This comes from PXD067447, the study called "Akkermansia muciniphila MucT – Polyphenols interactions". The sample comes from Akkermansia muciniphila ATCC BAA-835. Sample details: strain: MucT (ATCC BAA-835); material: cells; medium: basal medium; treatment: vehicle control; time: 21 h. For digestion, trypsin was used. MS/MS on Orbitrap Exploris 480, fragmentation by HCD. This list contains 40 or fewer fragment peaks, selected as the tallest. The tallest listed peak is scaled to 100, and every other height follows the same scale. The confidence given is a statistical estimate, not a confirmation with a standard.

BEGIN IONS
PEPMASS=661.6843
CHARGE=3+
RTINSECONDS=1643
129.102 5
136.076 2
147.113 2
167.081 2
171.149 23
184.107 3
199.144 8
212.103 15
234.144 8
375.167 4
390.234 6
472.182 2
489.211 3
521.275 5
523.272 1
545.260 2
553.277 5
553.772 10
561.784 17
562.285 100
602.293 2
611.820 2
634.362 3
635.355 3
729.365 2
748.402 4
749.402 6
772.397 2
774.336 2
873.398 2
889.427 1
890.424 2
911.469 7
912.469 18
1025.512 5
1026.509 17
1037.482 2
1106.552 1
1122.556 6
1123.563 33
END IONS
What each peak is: {"y14++": 729.365, "y6+": 772.397}
Possible peptides: {"ILDAIGVTGGTNVQFAHNR": 0.60}
Measured neutral mass: 1982.031 Da
Probable second peptide in the scan: VVPNYNLMGVSK (2+, m/z 660.85): y1+ 147.113, b2+ 199.144, y2+ 234.144, y4+ 390.234, y5+ 521.275, y6+ 634.362, y7+ 748.402, y8+ 911.469, y9+ 1025.512, y10+ 1122.556